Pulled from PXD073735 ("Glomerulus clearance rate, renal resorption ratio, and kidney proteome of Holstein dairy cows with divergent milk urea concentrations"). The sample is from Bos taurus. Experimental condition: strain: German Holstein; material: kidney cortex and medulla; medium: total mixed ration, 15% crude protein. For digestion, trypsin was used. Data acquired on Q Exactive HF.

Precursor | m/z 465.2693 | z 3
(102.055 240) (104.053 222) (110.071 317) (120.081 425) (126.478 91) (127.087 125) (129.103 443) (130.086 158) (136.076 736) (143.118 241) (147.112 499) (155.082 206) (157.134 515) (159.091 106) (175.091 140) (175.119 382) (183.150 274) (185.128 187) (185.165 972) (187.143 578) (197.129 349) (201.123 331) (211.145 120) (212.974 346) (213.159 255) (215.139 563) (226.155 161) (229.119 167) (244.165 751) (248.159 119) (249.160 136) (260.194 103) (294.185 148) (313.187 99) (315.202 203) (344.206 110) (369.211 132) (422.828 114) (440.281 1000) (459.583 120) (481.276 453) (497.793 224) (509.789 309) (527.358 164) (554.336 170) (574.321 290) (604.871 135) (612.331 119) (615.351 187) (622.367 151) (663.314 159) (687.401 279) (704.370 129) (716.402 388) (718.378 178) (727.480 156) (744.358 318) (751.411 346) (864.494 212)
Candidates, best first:
- VLYGPLEGHLAPK, 0.90
Molecular formula: C66H104N16O17 | Error: +6.8 ppm | Share of listed intensity explained: 37% | Cleavages seen: 9 of 12 | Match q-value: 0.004 | Order taken from the database: V1-L2, G8-L10
Identified fragments:
(102.055 240)[imm. E] (104.053 222)[none] (110.071 317)[imm. H] (120.081 425)[none] (126.478 91)[none] (127.087 125)[none] (129.103 443)[y1-H2O] (130.086 158)[y1-NH3] (136.076 736)[imm. Y] (143.118 241)[none] (147.112 499)[y1] (155.082 206)[none] (157.134 515)[none] (159.091 106)[none] (175.091 140)[none] (175.119 382)[none] (183.150 274)[none] (185.128 187)[none] (185.165 972)[a2] (187.143 578)[none] (197.129 349)[none] (201.123 331)[none] (211.145 120)[none] (212.974 346)[none] (213.159 255)[b2] (215.139 563)[none] (226.155 161)[y2-H2O] (229.119 167)[none] (244.165 751)[y2] (248.159 119)[none] (249.160 136)[none] (260.194 103)[none] (294.185 148)[none] (313.187 99)[none] (315.202 203)[y3] (344.206 110)[none] (369.211 132)[none] (422.828 114)[none] (440.281 1000)[none] (459.583 120)[none] (481.276 453)[y9^2] (497.793 224)[none] (509.789 309)[y10^2] (527.358 164)[none] (554.336 170)[none] (574.321 290)[none] (604.871 135)[none] (612.331 119)[none] (615.351 187)[none] (622.367 151)[y6] (663.314 159)[none] (687.401 279)[none] (704.370 129)[none] (716.402 388)[none] (718.378 178)[none] (727.480 156)[none] (744.358 318)[none] (751.411 346)[y7] (864.494 212)[y8]